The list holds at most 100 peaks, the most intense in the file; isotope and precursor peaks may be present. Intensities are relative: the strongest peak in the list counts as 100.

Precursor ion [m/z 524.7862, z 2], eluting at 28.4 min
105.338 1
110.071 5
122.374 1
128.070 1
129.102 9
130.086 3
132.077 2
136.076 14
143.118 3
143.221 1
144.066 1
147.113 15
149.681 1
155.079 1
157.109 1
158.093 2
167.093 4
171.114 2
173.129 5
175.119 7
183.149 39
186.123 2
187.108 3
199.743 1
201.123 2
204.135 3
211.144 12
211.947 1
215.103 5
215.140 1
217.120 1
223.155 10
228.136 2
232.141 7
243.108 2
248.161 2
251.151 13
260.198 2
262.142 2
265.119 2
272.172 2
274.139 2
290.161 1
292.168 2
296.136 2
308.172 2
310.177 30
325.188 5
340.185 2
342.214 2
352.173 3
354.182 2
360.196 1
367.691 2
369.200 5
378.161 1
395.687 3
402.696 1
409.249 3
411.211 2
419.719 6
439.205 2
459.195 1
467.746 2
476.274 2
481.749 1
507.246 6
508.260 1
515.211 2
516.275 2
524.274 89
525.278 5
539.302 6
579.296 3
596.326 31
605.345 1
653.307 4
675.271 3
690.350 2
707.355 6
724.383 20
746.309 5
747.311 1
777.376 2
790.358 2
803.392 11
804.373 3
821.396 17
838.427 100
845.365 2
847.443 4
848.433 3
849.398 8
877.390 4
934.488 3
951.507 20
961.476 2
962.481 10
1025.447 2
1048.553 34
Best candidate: PINQGGIHGR
Reliability: 0.99
Theoretical neutral mass: 1047.5574 Da
Precursor error: +0.4 ppm
Explained intensity: 49%
Bonds covered: 8 of 9
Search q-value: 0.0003
Neutral mass: 1047.558 Da
Order taken from the database: G6-I7
Ions assigned: [(175.119, "y1"), (232.141, "y2"), (369.200, "y3"), (539.302, "y5"), (596.326, "y6"), (724.383, "y7"), (838.427, "y8"), (419.719, "y8(2+)"), (951.507, "y9"), (211.144, "b2"), (325.188, "b3"), (157.109, "y1-H2O"), (158.093, "y1-NH3"), (352.173, "y3-NH3"), (579.296, "y6-NH3"), (707.355, "y7-NH3"), (354.182, "y7-NH3(2+)"), (821.396, "y8-NH3"), (411.211, "y8-NH3(2+)"), (934.488, "y9-NH3"), (467.746, "y9-NH3(2+)"), (183.149, "a2"), (516.275, "p-NH3(2+)"), (143.118, "internal GI-CO"), (171.114, "internal GI"), (223.155, "internal IH-CO"), (228.136, "internal IN"), (243.108, "internal NQ"), (251.151, "internal IH"), (308.172, "internal GIH"), (110.071, "immonium H")]

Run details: The enzyme used for digestion was trypsin. MS instrument: Orbitrap Fusion Lumos.